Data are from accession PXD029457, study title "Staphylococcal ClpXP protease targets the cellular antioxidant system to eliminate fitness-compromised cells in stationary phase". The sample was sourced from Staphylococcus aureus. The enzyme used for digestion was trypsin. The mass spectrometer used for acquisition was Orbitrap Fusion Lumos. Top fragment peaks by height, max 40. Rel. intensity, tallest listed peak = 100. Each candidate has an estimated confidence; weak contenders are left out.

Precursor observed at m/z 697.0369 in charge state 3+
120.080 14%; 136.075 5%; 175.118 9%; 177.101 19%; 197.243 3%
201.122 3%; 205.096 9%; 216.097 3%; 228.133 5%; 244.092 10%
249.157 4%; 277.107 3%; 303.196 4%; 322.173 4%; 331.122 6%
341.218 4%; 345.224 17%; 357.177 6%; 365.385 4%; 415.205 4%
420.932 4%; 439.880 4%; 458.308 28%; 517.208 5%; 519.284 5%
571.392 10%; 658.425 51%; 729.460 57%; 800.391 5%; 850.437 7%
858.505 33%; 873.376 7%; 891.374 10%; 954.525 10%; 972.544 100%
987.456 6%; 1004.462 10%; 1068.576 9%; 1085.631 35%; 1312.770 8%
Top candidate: GFSGADLENLLNEASLIAVR
Estimated probability: 0.99
Close rivals: nothing close
Calculated monoisotopic mass: 2088.0851 Da
Error: +1.8 ppm
Intensity explained: 87%
Backbone bonds with an ion: 12 of 19
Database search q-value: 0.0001
Precursor neutral mass: 2088.089 Da
Cleavage: one end was not made by the enzyme
Residues the ladder does not order: G1-F2, S3-E8, A18-V19
Ion assignments: {"immonium F": 120.080, "y1": 175.118, "a2": 177.101, "internal-SL": 201.122, "b2": 205.096, "internal-SGA": 216.097, "internal-NL": 228.133, "internal-EN": 244.092, "internal-SGAD": 331.122, "internal-NLL": 341.218, "y3": 345.224, "internal-LEN": 357.177, "y4": 458.308, "b6-18": 517.208, "y5": 571.392, "y6": 658.425, "y7": 729.460, "y8": 858.505, "b9-18": 873.376, "b9": 891.374, "y9-18": 954.525, "y9": 972.544, "b10": 1004.462, "y10": 1085.631, "y12": 1312.770}